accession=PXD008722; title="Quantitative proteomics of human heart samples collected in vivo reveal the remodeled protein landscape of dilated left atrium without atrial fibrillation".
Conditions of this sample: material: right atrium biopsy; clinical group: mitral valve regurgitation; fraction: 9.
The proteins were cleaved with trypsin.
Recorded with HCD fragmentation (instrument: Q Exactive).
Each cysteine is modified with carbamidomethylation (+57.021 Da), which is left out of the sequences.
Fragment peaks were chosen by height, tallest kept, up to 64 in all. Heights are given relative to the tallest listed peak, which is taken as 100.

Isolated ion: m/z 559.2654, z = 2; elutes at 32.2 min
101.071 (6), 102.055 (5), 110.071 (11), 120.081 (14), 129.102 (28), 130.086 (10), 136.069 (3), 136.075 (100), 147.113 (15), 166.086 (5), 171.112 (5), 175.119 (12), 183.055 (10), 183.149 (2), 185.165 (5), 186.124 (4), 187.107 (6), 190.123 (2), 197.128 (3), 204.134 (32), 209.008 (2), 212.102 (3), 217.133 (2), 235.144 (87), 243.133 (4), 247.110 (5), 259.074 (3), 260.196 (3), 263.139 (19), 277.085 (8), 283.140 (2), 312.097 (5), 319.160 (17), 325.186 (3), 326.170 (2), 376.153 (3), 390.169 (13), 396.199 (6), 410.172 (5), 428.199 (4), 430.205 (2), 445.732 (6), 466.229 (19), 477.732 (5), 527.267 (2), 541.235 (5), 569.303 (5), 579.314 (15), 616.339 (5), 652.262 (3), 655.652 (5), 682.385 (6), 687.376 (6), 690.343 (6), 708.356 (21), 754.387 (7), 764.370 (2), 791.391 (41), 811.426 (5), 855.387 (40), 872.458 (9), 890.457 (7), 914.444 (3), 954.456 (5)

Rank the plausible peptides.
YVM(ox)ELFDGK
Posterior probability: 0.99

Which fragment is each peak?
102.06 E immonium, 120.08 F immonium, 129.10 y1-H2O, 130.09 y1-NH3, 136.08 Y immonium, 147.11 y1, 186.12 y2-H2O, 187.11 y2-NH3, 204.13 y2, 235.14 a2, 243.13 EL internal, 247.11 VM(ox) internal, 259.07 M(ox)E-H2O internal, 263.14 b2, 277.09 M(ox)E internal, 319.16 y3, 376.15 VM(ox)E internal, 390.17 M(ox)EL internal, 396.20 y7-CH4SO^2, 410.17 b3, 428.20 y7^2, 445.73 y8-CH4SO^2, 466.23 y4, 477.73 y8^2, 527.27 parent-CH4SO^2, 579.31 y5, 690.34 y6-H2O, 708.36 y6, 791.39 y7-CH4SO, 855.39 y7, 890.46 y8-CH4SO, 954.46 y8

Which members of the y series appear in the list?
y1, y2, y3, y4, y5, y6, y7 and y8.

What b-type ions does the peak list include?
b2 and b3.